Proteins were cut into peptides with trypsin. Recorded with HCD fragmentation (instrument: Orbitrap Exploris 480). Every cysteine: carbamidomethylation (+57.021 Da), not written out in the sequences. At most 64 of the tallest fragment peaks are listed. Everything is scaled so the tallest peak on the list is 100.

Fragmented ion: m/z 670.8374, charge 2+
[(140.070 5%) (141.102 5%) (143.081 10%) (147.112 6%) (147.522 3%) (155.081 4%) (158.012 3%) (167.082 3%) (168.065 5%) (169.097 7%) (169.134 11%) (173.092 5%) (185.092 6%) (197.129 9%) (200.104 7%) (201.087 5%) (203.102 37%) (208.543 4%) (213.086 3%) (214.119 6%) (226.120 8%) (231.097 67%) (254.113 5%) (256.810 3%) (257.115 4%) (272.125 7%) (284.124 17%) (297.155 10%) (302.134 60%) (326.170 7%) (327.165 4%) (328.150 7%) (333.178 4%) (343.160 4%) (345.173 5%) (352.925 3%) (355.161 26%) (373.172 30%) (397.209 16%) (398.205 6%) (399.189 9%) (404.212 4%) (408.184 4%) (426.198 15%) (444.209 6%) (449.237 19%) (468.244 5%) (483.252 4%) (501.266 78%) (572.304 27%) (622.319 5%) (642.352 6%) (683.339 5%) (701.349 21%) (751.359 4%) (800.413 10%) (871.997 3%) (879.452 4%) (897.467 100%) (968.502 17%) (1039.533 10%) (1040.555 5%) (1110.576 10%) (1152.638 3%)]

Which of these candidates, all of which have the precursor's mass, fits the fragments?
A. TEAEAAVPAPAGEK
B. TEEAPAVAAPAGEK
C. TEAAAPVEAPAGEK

C

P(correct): 99%
Labelled peaks: 141.102 [int(AP-CO)]; 143.081 [int(AA)]; 147.112 [y1]; 169.097 [int(AP)]; 169.134 [int(PV-CO)]; 173.092 [int(EA-CO)]; 197.129 [int(PV)]; 201.087 [int(EA)]; 203.102 [a2]; 213.086 [b2-H2O]; 214.119 [int(AAA)]; 226.120 [int(PAG)]; 231.097 [b2]; 254.113 [int(EAA-H2O)]; 272.125 [int(EAA)]; 284.124 [b3-H2O]; 297.155 [int(APAG)]; 302.134 [b3]; 326.170 [int(PVE)]; 333.178 [y3]; 343.160 [int(EAAA)]; 345.173 [a4]; 355.161 [b4-H2O]; 373.172 [b4]; 397.209 [int(APVE)]; 404.212 [y4]; 426.198 [b5-H2O]; 444.209 [b5]; 449.237 [y9^2]; 483.252 [y5-H2O]; 501.266 [y5]; 572.304 [y6]; 622.319 [b7-H2O]; 683.339 [y7-H2O]; 701.349 [y7]; 751.359 [b8-H2O]; 800.413 [y8]; 879.452 [y9-H2O]; 897.467 [y9]; 968.502 [y10]; 1039.533 [y11]; 1110.576 [y12]